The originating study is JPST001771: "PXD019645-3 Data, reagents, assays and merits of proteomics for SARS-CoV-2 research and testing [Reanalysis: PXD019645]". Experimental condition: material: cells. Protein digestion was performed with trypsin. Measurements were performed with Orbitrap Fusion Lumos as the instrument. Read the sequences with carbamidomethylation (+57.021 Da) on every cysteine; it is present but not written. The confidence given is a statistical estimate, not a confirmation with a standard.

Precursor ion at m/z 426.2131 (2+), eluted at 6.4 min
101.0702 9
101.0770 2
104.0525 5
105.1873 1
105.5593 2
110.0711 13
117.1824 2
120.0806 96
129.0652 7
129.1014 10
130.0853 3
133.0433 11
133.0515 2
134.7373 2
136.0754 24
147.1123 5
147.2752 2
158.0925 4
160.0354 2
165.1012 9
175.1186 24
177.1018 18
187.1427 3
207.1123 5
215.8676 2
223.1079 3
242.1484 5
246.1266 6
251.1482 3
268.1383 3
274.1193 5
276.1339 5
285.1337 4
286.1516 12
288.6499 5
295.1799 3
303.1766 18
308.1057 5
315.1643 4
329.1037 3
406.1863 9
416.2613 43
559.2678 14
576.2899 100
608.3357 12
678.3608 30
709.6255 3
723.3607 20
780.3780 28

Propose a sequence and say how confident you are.
AGFCIQR
Reliability: 99%

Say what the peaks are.
a(2) at 101.0702; immonium F at 120.0806; b(2) at 129.0652; immonium C(cam) at 133.0433; y(1)-NH3 at 158.0925; y(1) at 175.1186; internal IQ at 242.1484; internal CI-CO at 246.1266; internal CI at 274.1193; b(3) at 276.1339; y(2)-NH3 at 286.1516; y(4)^2+ at 288.6499; y(2) at 303.1766; internal FC at 308.1057; y(3) at 416.2613; y(4)-NH3 at 559.2678; y(4) at 576.2899; y(5) at 723.3607; y(6) at 780.3780